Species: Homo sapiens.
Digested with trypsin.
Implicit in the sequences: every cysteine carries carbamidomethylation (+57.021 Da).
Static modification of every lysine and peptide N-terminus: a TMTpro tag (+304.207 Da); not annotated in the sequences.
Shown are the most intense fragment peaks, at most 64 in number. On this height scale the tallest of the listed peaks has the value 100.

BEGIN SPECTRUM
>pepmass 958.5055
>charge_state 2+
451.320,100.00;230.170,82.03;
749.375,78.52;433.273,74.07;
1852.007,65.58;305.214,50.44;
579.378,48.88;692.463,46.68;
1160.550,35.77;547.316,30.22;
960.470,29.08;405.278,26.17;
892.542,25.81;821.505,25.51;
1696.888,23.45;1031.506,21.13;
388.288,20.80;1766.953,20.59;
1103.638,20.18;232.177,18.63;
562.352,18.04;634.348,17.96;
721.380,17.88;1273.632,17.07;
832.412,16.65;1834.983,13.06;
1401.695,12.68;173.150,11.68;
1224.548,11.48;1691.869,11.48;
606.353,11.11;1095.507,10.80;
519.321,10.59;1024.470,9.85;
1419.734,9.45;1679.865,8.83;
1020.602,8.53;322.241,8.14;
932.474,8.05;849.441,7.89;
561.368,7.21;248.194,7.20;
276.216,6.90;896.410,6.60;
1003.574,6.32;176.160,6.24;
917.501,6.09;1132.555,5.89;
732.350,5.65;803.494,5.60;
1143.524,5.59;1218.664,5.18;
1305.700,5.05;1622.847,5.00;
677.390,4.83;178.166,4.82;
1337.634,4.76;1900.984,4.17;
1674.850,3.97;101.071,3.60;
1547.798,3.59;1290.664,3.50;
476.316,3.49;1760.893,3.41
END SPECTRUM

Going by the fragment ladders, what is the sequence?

The 2+ precursor at m/z 958.5055 corresponds to a neutral mass of 1914.996 Da.

y-ion ladder, read starting at the C-terminus, from H2O plus a proton (19.018):
y1 451.320: +432.302 = K(+304.21)
y2 579.378: +128.058 = Q
y3 692.463: +113.085 = L/I
y4 821.505: +129.042 = E
y5 892.542: +71.037 = A
y6 1020.602: +128.060 = Q
Going from the last y ion to the whole peptide (MH+): 895.40 = a gap (residues unknown)

Stepping through the b ions from the N-terminus, beginning from a proton (1.007):
b1 433.273: +432.266 = Q with the terminal +304.21
b2 547.316: +114.043 = N
b3 634.348: +87.032 = S
b4 749.375: +115.027 = D
b5 896.410: +147.035 = M(+15.99)
b6 1024.470: +128.060 = Q
b7 1095.507: +71.037 = A
b8 1224.548: +129.041 = E
b9 1337.634: +113.086 = L/I
Step from the last b ion to MH+ less water: 560.36 = a gap that may be K(+304.21) + Q (this step gives no order)

QNSDM(+15.99)QAELQK is the matched peptide, and its calculated mass is 1914.997 Da. Telling L from I takes more than these masses.

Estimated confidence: 99%
Peak identities: imm. Q = 101.071, cleaved tag = 305.214, a1 = 405.278, b1 = 433.273, y1 = 451.320, a2 = 519.321, b2 = 547.316, y2-18 = 561.368, y2-17 = 562.352, y2 = 579.378, a3 = 606.353, b3 = 634.348, y3 = 692.463, a4 = 721.380, b4-17 = 732.350, b4 = 749.375, y4-18 = 803.494, y4 = 821.505, b5-64 = 832.412, y5 = 892.542, b5 = 896.410, b6-64 = 960.470, y6-17 = 1003.574, y6 = 1020.602, b6 = 1024.470, b7-64 = 1031.506, b7 = 1095.507, y7-64 = 1103.638, b8-64 = 1160.550, y8-64 = 1218.664, b8 = 1224.548, b9-64 = 1273.632, y9-64 = 1305.700, b9 = 1337.634, b10-64 = 1401.695, y10-64 = 1419.734